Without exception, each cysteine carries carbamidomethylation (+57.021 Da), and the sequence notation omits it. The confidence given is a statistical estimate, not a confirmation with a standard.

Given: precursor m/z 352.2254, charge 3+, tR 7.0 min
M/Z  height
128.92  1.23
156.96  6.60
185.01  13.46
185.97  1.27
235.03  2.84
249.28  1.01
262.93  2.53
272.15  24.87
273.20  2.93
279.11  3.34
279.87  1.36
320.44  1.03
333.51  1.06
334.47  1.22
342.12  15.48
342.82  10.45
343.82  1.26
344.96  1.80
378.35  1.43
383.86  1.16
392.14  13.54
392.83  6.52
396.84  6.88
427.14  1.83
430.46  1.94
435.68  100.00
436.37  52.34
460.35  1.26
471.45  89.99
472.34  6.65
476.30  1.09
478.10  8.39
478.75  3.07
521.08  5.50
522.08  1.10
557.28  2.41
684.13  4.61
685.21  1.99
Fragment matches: 156.96 a2, 185.01 b2, 272.15 y7^3, 279.11 y5^2, 342.12 a4, 342.82 y6^2, 435.68 y8^2, 471.45 y9^2, 557.28 y5
Candidates, best first:
- IAGQKPIVTK (0.98)
PTMs: none
Formula: C48H87N13O13
Calculated monoisotopic mass: 1053.6546 Da
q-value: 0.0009
Source protein: Large ribosomal subunit protein uL5 (rplE, B2UEK7)
Position in protein: 61-70
Observed mass: 1053.654 Da

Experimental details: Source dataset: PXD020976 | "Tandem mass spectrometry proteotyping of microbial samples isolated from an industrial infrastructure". Digestion: trypsin. Mass spectrometer used: LTQ Orbitrap. Fragment masses are of low resolution, good to about 0.5 m/z.